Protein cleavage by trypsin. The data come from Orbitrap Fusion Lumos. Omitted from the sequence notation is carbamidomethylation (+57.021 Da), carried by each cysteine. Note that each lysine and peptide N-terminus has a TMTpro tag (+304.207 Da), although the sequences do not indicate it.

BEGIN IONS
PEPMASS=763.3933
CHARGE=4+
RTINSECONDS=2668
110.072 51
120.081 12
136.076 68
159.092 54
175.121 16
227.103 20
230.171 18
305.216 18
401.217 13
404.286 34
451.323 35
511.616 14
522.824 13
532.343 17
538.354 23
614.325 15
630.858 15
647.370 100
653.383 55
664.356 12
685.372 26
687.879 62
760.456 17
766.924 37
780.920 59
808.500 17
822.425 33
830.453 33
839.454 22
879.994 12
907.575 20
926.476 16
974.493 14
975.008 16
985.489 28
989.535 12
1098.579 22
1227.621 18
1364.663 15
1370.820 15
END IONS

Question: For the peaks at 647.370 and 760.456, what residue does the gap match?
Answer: The observed gap, 113.086, agrees with the residue mass of leucine or isoleucine (L/I), 113.084.

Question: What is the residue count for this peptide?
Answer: Residue count: 23.

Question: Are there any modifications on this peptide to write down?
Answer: No, nothing to report.

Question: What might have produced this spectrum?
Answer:
- VQDINDNPPEFLHEIYHANVPER (confidence 99%)

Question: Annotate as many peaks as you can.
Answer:
647.370	b3
136.076	imm Y
110.072	imm H
404.286	b1
822.425	y7
985.489	y8
685.372	y6
1098.579	y9
227.103	internal-PE
305.216	tag ion
1227.621	y10
760.456	b4
532.343	b2
175.121	y1
614.325	y5
1364.663	y11
974.493	y16^2
401.217	y3
120.081	imm F
989.535	b6

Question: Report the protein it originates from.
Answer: Cadherin-11 (Cdh11, P55288), residues 149 to 171.

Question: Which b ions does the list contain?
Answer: b1, b2, b3, b4 and b6.

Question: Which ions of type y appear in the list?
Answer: y1, y3, y5, y6, y7, y8, y9, y10, y11 and y16.

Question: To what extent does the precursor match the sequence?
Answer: Using the theoretical m/z of 763.3877, one obtains an error of +7.3 ppm.